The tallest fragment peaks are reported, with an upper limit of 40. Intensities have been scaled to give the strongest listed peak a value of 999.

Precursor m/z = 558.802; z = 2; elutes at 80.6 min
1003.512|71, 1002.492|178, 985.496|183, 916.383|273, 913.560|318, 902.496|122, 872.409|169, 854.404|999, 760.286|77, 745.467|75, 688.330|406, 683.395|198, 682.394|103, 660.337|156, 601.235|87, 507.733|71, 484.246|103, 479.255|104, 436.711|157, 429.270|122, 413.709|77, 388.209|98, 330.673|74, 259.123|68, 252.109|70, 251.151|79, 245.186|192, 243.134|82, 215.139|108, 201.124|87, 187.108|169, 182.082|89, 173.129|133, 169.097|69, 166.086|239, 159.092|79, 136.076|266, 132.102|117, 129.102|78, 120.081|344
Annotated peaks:
  132.10 y1+
  159.09 immonium W
  173.13 SL-CO internal
  201.12 SL internal
  245.19 y2+
  251.15 b2+
  252.11 HN internal
  388.21 b3+
  429.27 y4+
  436.71 b7++
  484.25 b4-H2O+
  660.34 a5+
  688.33 b5+
  854.40 b7-H2O+
  872.41 b7+
  985.50 b8+
  1003.51 y8+
Peptide candidates:
1) IHHNWPSLL [99%]
Modifications: none
Chemical formula: C53H77N15O12
Calculated monoisotopic mass: 1115.5876 Da
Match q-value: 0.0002
Neutral mass: 1115.589 Da

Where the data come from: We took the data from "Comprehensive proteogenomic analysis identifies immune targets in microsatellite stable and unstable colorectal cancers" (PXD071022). Taxonomy: Homo sapiens. Sample conditions: material: primary tumor tissue (colon); clinical group: colorectal adenocarcinoma; extract: HLA class I peptides (W6/32 immunoprecipitation). No protease step here; the peptides were measured undigested. Source instrument: Orbitrap Ascend.